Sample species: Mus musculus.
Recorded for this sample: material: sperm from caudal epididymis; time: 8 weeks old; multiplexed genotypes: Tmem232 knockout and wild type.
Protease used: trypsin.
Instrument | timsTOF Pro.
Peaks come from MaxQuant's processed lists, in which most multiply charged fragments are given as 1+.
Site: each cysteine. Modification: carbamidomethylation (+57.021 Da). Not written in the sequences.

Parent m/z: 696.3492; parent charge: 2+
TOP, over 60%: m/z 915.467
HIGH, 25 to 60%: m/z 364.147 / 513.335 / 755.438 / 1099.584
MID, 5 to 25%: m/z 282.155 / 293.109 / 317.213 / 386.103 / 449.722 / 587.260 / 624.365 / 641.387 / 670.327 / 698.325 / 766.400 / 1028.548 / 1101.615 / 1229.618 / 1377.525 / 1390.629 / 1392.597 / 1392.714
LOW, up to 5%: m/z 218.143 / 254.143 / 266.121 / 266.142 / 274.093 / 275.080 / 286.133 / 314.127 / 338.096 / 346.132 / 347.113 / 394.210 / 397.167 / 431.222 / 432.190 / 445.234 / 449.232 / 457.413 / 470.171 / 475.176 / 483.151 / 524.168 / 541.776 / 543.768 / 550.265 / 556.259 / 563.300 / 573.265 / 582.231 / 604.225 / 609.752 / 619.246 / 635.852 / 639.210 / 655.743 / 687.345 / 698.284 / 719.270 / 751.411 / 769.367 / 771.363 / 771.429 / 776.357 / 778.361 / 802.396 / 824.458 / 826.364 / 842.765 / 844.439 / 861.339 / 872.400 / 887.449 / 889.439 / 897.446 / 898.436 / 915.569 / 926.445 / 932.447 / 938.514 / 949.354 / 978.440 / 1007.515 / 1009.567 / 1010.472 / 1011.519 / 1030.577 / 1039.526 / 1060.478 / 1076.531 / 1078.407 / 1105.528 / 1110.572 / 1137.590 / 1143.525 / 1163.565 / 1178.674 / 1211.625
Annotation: {"317.213": "y3", "513.335": "y5", "641.387": "y6", "755.438": "y7", "915.467": "y8", "1028.548": "y9", "1099.584": "y10", "293.109": "b2", "364.147": "b3", "624.365": "y6-NH3", "898.436": "y8-NH3", "449.722": "y8-NH3++", "1011.519": "y9-NH3", "541.776": "y10-NH3++", "346.132": "b3-H2O", "619.246": "b5-H2O", "861.339": "b7-H2O", "687.345": "precursor-H2O++", "275.080": "int(CN)"}
Assignment: YEAICNQPVVAK [confident]
Modified residues: only the fixed ones; Chemical formula: C61H98N16O19S; From protein: Dynein axonemal intermediate chain 1 (Dnai1, Q8C0M8); Residues: 618-629; Protein's organism: Mus musculus; Observed mass: 1390.684 Da; Residues the ladder does not order: Y1-E2, P8-V9, V10-K12